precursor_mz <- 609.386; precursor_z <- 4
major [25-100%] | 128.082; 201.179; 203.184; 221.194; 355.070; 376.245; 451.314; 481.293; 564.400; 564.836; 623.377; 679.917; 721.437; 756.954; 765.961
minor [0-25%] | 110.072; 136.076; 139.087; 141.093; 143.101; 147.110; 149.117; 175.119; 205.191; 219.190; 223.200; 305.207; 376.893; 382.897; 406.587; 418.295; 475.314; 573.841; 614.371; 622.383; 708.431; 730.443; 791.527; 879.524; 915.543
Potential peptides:
1. [iTRAQ8plex]-K[iTRAQ8plex]HGNTVLTALGGILK[iTRAQ8plex], near certain, 99%
PTMs: an iTRAQ 8-plex tag on the N-terminus, an iTRAQ 8-plex tag on K1 and an iTRAQ 8-plex tag on K15
Chemical formula: C89[13C]21H192N29[15N]3O28
Theoretical neutral mass: 2433.5199 Da
Share of listed intensity explained: 49%
Cleavages seen: 9 of 14
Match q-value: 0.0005
Order not fixed by the main ion series: K1-T5
Marked peaks: 451.314 -> y1; 564.400 -> y2; 721.437 -> b8-H2O²⁺; 623.377 -> b6²⁺; 679.917 -> b7²⁺; 765.961 -> b9²⁺; 564.836 -> b5-H2O²⁺; 756.954 -> b9-H2O²⁺; 730.443 -> b8²⁺; 573.841 -> b5²⁺; 110.072 -> immonium H; 382.897 -> b5³⁺; 791.527 -> y5; 614.371 -> b6-H2O²⁺; 879.524 -> b12²⁺

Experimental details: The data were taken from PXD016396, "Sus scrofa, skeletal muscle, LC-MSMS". Organism: Sus scrofa domesticus. Sample conditions: run type: fraction series; strain: Duroc x Landrace x Large White crossbred; material: longissimus dorsi skeletal muscle; multiplexed diets: control (1.31% lysine), lysine deficiency (0.83% lysine), lysine rescue, pooled reference; fraction: 14. Protease for the digest: trypsin. Which instrument and fragmentation? Orbitrap Fusion and HCD.